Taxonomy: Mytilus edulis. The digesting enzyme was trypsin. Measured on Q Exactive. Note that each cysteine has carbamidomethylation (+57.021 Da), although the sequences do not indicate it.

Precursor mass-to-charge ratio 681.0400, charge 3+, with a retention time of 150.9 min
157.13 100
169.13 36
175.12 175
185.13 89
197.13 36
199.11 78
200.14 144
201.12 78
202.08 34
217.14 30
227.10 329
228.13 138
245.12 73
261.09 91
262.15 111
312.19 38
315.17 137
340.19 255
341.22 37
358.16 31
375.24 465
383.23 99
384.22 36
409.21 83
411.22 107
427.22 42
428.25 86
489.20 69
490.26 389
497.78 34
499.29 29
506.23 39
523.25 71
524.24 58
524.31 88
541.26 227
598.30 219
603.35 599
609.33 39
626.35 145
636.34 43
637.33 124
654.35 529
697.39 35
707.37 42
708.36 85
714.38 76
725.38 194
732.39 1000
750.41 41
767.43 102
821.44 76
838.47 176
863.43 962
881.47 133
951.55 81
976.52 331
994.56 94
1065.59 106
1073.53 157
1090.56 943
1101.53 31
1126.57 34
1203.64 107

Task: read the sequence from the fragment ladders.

Converting the precursor at m/z 681.0400 (3+) to neutral mass gives 2040.098 Da.

y ladder, read from the C-terminal end, beginning with water plus a proton (19.018):
y1 175.12: +156.10 = R
y2 262.15: +87.03 = S
y3 375.24: +113.09 = L/I
y4 490.26: +115.02 = D
y5 603.35: +113.09 = L/I
y6 732.39: +129.04 = E
y7 863.43: +131.04 = M
y8 976.52: +113.09 = L/I
y9 1090.56: +114.04 = N
y10 1203.64: +113.08 = L/I
Subtracting the last y ion from MH+: 837.47 = a gap that this step does not resolve

Start at 1.007 (a proton) and follow the b series from the N-terminus:
b2 185.13: +184.12 = a gap, perhaps A + L/I
b4 411.22: +226.09 = a gap, perhaps E + P
b5 524.31: +113.09 = L/I
b7 725.38: +201.07 = a gap, perhaps N + S
b8 838.47: +113.09 = L/I
b9 951.55: +113.08 = L/I
b10 1065.59: +114.04 = N

Putting the steps together: <gap 184.12><gap 226.09>L<gap 201.07>LLNLMELDLSR. This is not a full sequence. Leu and Ile weigh the same, so both are written L.

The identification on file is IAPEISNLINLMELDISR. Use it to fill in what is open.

The gap of 184.12 is IA, calculated 184.121.
The gap of 226.09 is PE, calculated 226.095.
The gap of 201.07 is SN, calculated 201.075.
Peptide mass: 2040.093 Da (calculated).

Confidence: 0.99
Peak assignments: 157.13: a2 | 175.12: y1 | 185.13: b2 | 199.11: internal PE-CO | 200.14: internal NL-CO | 201.12: internal IS | 202.08: internal SN | 227.10: internal PE | 228.13: internal NL | 245.12: y2-NH3 | 261.09: internal ME | 262.15: y2 | 315.17: internal ISN | 340.19: internal PEI | 341.22: internal NLI | 358.16: internal ELD | 375.24: y3 | 383.23: a4 | 411.22: b4 | 427.22: internal PEIS | 428.25: internal ISNL | 489.20: internal MELD | 490.26: y4 | 524.31: b5 | 541.26: internal PEISN | 603.35: y5 | 654.35: internal PEISNL | 697.39: a7 | 707.37: b7-H2O | 708.36: b7-NH3 | 714.38: y6-H2O | 725.38: b7 | 732.39: y6 | 821.44: b8-NH3 | 838.47: b8 | 863.43: y7 | 951.55: b9 | 976.52: y8 | 1065.59: b10 | 1073.53: y9-NH3 | 1090.56: y9 | 1203.64: y10